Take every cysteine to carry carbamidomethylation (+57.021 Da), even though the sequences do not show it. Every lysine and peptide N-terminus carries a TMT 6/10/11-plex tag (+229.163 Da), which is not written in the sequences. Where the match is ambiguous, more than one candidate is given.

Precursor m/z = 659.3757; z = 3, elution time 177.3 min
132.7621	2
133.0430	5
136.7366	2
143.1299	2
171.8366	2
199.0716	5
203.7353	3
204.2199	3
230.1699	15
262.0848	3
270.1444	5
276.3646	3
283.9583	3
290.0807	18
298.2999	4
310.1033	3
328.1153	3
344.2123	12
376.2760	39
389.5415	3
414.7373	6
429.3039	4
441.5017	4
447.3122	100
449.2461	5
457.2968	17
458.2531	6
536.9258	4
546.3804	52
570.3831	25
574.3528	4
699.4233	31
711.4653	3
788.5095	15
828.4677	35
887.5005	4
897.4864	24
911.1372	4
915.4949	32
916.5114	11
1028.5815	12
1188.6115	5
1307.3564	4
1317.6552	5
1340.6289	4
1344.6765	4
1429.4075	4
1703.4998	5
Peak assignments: 447.3122 (y2); 546.3804 (y3); 376.2760 (y1); 828.4677 (b5); 915.4949 (b6); 699.4233 (b4); 570.3831 (b3); 897.4864 (b6-H2O); 290.0807 (int CE); 457.2968 (b2); 230.1699 (cleaved tag); 788.5095 (y5); 1028.5815 (b7); 344.2123 (b1); 133.0430 (immonium C(cam)); 1188.6115 (b8); 1317.6552 (b9); 887.5005 (a6); 429.3039 (a2); 262.0848 (int CE-CO)
Candidate: NILEESLCELVAK
Reliability: very high
Modified residues: only the fixed ones
Precursor error: -0.7 ppm
Cleavages seen: 12 of 12
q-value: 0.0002
Taxon: Homo sapiens
Measured neutral mass: 1975.105 Da
Residues the ladder does not order: none

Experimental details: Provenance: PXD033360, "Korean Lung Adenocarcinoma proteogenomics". Species: Homo sapiens. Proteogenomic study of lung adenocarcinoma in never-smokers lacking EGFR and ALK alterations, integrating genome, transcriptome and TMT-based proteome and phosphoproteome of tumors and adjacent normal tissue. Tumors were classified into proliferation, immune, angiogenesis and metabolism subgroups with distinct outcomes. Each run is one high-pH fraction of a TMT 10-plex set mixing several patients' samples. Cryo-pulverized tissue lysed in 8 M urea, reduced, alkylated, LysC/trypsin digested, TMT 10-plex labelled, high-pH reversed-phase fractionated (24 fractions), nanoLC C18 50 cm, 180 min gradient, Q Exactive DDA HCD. Sample details: material: lung tissue; clinical group: never-smoker lung adenocarcinoma without EGFR or ALK alteration; extract: tryptic peptides, high-pH reversed-phase fraction, global proteome; fraction: 24. Cleavage enzyme: trypsin. Measured on Q Exactive (HCD).